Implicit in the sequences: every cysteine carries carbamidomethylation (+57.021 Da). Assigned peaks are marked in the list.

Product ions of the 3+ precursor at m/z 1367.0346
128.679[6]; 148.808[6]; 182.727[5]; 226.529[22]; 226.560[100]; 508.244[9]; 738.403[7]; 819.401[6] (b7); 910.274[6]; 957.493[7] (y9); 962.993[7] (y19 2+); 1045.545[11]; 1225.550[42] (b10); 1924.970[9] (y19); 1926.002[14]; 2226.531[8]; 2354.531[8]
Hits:
- VYVGRDEEYNPPTETIVVLPTGGLVDQLSASGQQPELK: possible

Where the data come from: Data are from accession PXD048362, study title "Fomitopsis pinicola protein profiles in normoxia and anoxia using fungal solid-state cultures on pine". In terms of species, the sample is from Fomitopsis pinicola. Digestion of the proteins employed trypsin. The instrument was Orbitrap Exploris 480.